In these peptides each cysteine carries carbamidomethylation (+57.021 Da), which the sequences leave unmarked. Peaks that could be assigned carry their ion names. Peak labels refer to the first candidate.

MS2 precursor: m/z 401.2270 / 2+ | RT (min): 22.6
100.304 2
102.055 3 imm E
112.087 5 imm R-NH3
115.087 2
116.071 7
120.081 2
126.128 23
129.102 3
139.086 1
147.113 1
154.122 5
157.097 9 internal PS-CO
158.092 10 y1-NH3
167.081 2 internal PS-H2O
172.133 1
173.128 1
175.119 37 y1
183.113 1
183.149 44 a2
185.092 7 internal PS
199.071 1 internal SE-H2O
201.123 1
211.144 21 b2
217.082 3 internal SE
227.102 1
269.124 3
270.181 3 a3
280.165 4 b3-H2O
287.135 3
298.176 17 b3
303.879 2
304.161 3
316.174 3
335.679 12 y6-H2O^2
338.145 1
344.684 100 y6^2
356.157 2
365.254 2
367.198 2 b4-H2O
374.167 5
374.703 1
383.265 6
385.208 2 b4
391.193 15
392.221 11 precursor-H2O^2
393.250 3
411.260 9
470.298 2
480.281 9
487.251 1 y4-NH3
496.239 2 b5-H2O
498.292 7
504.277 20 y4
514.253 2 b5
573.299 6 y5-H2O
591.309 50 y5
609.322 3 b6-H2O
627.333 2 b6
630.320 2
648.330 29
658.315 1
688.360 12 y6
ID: IPSSELR, probability 95%
Mods: none | Chemical formula: C34H60N10O12 | Monoisotopic mass: 800.4392 Da | Precursor mass error: +0.3 ppm | Backbone bonds with an ion: 6 of 6 | Species: Homo sapiens | Observed mass: 800.439 Da

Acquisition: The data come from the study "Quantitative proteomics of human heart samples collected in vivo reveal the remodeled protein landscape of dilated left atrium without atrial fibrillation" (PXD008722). The sample was taken from Homo sapiens. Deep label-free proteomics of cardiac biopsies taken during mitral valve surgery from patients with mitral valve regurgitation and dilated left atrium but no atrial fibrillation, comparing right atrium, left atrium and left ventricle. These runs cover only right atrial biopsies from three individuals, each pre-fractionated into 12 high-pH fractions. Sample details: material: right atrium biopsy; clinical group: mitral valve regurgitation; fraction: 1. The protease here was trypsin. How were the spectra acquired? On Q Exactive, using HCD.